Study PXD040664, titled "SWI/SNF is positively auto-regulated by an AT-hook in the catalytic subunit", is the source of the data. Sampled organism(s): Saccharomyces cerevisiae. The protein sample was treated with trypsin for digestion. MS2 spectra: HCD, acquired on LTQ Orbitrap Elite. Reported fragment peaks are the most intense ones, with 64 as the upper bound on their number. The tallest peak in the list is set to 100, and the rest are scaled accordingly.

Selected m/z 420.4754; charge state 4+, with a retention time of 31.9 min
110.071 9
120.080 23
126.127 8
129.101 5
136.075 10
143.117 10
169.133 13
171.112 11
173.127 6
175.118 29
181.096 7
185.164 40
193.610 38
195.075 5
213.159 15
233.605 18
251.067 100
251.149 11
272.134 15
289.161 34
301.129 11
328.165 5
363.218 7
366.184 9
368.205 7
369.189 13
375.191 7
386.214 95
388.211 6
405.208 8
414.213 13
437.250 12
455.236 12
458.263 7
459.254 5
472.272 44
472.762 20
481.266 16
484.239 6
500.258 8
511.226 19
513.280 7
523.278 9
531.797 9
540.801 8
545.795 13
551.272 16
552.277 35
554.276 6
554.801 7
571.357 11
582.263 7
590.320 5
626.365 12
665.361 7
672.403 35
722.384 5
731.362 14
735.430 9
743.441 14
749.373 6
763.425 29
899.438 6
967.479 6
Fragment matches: 175.118 -> y(1) +R, 289.161 -> y(2) +N, 386.214 -> y(3) +P, 193.610 -> y(3)^2+, 500.258 -> y(4) +N, 213.159 -> b(2) +VI, 513.280 -> b(4) +YH, 626.365 -> b(5) +L, 763.425 -> b(6) +H, 481.266 -> b(8)^2+ +PT, 554.801 -> b(9)^2+ +F, 590.320 -> b(10)^2+ +A, 272.134 -> y(2)-NH3, 368.205 -> y(3)-H2O, 369.189 -> y(3)-NH3, 554.276 -> y(5)-NH3, 899.438 -> y(8)-NH3, 545.795 -> b(9)-H2O^2+, 185.164 -> a(2), 735.430 -> a(6), 251.149 -> internal HL, 301.129 -> internal YH, 388.211 -> internal HLH, 414.213 -> internal IYH, 551.272 -> internal YHLH, 110.071 -> Imm-H, 120.080 -> Imm-F, 136.075 -> Imm-Y
ID: VIYHLHPTFANPNR (very strong)
Mods: none; Calculated monoisotopic mass: 1677.8740 Da; Error: -0.9 ppm; Share of listed intensity explained: 49%; Residues the ladder does not order: V1-I2, Y3-H4, P7-T8